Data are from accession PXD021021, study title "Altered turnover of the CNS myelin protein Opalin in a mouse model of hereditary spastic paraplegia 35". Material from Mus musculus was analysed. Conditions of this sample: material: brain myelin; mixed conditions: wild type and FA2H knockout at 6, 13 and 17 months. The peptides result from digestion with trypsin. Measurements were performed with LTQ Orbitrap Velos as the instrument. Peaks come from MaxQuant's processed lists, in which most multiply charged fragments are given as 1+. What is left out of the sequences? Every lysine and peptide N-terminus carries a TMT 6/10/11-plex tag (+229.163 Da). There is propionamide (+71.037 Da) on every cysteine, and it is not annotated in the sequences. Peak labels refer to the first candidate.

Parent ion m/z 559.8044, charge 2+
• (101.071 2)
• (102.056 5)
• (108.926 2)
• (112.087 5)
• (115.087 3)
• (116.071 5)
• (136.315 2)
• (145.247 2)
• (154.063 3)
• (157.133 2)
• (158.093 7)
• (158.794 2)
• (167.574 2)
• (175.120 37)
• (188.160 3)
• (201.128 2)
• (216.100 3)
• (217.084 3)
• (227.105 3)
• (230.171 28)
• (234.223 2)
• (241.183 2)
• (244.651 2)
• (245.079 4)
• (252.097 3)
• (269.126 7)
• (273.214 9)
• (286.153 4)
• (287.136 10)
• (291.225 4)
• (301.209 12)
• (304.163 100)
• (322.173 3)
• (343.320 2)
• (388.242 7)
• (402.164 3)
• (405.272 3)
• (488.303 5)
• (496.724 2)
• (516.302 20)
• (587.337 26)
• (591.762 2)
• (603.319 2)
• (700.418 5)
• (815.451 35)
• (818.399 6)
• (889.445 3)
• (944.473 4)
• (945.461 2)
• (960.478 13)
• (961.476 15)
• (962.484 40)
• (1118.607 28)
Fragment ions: 175.120 (y1 +R); 304.163 (y2 +E); 603.319 (y5 +ALN(deam)); 818.399 (y7 +SQ); 301.209 (b1 +A); 388.242 (b2 +S); 516.302 (b3 +Q); 587.337 (b4 +A); 700.418 (b5 +L); 815.451 (b6 +N(deam)); 158.093 (y1-NH3); 286.153 (y2-H2O); 287.136 (y2-NH3); 402.164 (y3-NH3); 273.214 (a1); 488.303 (a3); 1118.607 (parent); 216.100 (internal-SQ); 217.084 (internal-N(deam)E-CO); 245.079 (internal-N(deam)E); 101.071 (immonium Q); 102.056 (immonium E); 112.087 (immonium R-NH3); 230.171 (tag ion)
Candidates, best first:
1. ASQALN(deam)ER, probability 0.99
PTMs: deamidation on N6
Chemical formula: C43[13C]4H80N13[15N]O17
Calculated mass: 1117.5930 Da
Precursor mass error: +1.1 ppm
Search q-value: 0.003
Organism: Mus musculus